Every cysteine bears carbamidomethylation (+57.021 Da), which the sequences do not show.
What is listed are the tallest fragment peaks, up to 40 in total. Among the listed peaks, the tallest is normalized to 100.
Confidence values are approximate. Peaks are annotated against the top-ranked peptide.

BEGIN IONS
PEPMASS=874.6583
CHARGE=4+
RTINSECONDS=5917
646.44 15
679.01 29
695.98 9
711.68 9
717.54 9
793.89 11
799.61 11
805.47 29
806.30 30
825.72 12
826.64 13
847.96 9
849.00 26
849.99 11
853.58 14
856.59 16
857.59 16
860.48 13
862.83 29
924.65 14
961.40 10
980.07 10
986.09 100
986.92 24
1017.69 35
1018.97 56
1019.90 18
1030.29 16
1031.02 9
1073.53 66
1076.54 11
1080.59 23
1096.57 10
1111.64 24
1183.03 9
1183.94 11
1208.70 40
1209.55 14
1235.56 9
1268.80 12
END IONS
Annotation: 717.54 y6 | 646.44 y16^3+ | 1017.69 y17^2+ | 1208.70 y21^2+ | 806.30 y21^3+ | 986.09 y26^3+ | 1018.97 y27^3+ | 1073.53 y28^3+ | 1080.59 b9 | 1268.80 b22^2+ | 849.00 b15^2+ or y22^3+
Interpretation: YDYVGQLLKPGEVPHDYTDTEDENPEKSEK
Reliability: 0.90
Alternative assignments: n/a
PTMs: none
Calculated mass: 3494.6002 Da
Precursor error: +1.1 ppm
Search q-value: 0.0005
Neutral mass: 3494.604 Da
Order taken from the database: Y1-D2, G5-K9, P10-V13, H15-D22, E23-N24, P25-K30

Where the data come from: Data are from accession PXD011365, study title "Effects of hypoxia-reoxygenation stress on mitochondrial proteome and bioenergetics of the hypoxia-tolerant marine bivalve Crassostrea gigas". Organism(s): Magallana gigas. Experimental condition: material: gill mitochondria; extract: phosphoprotein-enriched mitochondrial proteins. The proteins were cleaved with trypsin. For these spectra the fragmentation method was CID. Fragment tolerance: 0.5 m/z.